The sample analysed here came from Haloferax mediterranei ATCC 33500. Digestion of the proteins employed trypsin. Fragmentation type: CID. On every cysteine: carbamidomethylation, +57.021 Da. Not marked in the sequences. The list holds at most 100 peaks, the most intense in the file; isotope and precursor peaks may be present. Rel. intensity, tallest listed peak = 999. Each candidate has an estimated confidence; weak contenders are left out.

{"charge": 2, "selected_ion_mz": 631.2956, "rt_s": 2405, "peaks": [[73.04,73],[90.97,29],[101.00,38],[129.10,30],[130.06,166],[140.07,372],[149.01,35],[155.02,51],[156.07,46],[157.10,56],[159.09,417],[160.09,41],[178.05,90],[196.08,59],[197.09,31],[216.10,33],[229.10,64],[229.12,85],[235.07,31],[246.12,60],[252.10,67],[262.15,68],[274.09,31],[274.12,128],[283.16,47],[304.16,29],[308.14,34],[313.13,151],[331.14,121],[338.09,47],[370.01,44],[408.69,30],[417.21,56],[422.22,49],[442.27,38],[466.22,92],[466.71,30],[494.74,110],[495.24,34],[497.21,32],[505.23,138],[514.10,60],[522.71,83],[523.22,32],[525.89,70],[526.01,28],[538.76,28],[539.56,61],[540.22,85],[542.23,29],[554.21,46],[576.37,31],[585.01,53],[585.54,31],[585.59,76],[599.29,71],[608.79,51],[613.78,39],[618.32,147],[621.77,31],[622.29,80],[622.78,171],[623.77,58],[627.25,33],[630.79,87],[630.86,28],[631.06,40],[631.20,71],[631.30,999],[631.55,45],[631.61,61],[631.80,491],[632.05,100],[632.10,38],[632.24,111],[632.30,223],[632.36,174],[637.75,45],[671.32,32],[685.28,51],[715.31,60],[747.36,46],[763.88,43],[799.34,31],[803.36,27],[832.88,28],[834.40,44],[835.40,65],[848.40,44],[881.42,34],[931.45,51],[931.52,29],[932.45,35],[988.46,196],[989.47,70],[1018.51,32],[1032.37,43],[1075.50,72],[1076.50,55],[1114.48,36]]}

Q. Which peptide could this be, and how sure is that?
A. {"WSGPSELNESR": "99%"}

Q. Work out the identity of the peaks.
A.
ion	m/z
immonium W	159.09
immonium W isotope	160.09
y2	262.15
b2	274.12
b3-18	313.13
b3	331.14
y7-18(2+)	408.69
y8(2+)	466.22
y9(2+)	494.74
y9(2+) isotope	495.24
b5-18	497.21
y4	505.23
y5	618.32
p-18(2+)	622.29
p-17(2+)	622.78
p(2+)	631.30
p(2+) isotope	631.80
y6	747.36
y7	834.40
y8	931.45
y8 isotope	932.45
y9	988.46
y9 isotope	989.47
y10	1075.50
y10 isotope	1076.50

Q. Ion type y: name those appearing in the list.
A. y2, y4, y5, y6, y7, y8, y9 and y10.

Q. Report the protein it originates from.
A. Mn transporter (C439_18528, M0IKL1), residues 217 to 227.

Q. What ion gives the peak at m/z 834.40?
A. The peak at m/z 834.40 is the ion y7, which here means the last 7 residues (SELNESR), charge 1+.